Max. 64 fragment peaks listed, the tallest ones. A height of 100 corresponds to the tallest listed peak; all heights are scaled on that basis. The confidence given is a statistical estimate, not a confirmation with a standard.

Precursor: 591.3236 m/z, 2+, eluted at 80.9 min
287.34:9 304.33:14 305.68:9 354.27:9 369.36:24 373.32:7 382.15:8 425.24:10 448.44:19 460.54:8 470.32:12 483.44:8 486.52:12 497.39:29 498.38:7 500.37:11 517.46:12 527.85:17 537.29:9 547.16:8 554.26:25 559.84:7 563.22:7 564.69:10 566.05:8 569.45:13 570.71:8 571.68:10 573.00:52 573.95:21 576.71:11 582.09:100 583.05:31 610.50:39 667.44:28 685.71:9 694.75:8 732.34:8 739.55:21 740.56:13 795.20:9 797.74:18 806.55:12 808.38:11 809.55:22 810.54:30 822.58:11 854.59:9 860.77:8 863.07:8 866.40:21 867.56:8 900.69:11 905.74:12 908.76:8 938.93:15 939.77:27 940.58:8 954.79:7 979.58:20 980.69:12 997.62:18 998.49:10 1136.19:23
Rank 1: EIEAEIQALR[Label:13C(6)15N(4)]
Chance of being right: 0.99
Other candidates: none found
Calculated monoisotopic mass: 1180.6327 Da | Explained intensity: 40% | Protein match: Neurofilament medium polypeptide (Nefm, P08553) | Location: 126-135 | Taxon: Mus musculus | Precursor neutral mass: 1180.633 Da | Residues the ladder does not order: E1-I2, A8-L9
Interpreted peaks: 354.27 (b(3)-H2O+), 369.36 (y(3)+), 425.24 (b(4)-H2O+), 470.32 (y(8)++), 497.39 (y(4)+), 498.38 (y(4)+ M+1), 554.26 (b(5)-H2O+), 582.09 (precursor-H2O++), 610.50 (y(5)+), 667.44 (b(6)-H2O+), 739.55 (y(6)+), 740.56 (y(6)+ M+1), 810.54 (y(7)+), 979.58 (b(9)-H2O+), 980.69 (b(9)-H2O+ M+1), 997.62 (b(9)+), 998.49 (b(9)+ M+1)

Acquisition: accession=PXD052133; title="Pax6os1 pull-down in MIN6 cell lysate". Sample species: Mus musculus. Sample details: strain: MIN6; material: cell lysate; treatment: RNA pull-down; bait: Pax6os1 (heavy) mixed with Slc16a1 3' UTR control (light). The peptides come from proteins digested with trypsin. Which instrument and fragmentation? Orbitrap Fusion and CID. Fragments were measured at unit resolution, so match them within 0.5 m/z.